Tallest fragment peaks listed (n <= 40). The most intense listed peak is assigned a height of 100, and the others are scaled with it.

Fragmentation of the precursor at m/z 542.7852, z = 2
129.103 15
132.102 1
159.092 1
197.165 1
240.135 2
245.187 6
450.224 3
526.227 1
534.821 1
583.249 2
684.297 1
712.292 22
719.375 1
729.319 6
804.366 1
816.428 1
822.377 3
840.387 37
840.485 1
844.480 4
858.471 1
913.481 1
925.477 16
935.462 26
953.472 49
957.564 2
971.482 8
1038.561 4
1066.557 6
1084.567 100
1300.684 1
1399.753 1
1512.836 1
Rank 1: (-17.03)-QEREGEKLI - 99%
Mods: cyclisation to pyroglutamate on the N-terminus
Calculated mass: 1083.5560 Da
Matched intensity: 80%
Backbone bonds with an ion: 5 of 8
Measured neutral mass: 1083.556 Da
Order not shown by the fragments: Q1-E4
Peak labels:
m/z 132.102: y1
m/z 245.187: y2
m/z 526.227: b4
m/z 583.249: b5
m/z 712.292: b6
m/z 840.387: b7
m/z 953.472: b8
m/z 822.377: b7-18
m/z 935.462: b8-18
m/z 684.297: a6
m/z 925.477: a8
m/z 1084.567: precursor

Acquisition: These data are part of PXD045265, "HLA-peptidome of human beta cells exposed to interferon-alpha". The origin of the sample is Homo sapiens. The sample: strain: ECN90 beta-cell line; material: pancreatic beta cells; treatment: interferon-alpha; fraction: odd HPLC fractions pool. Note that the peptides were measured with no protease digestion. Instrument: Q Exactive HF.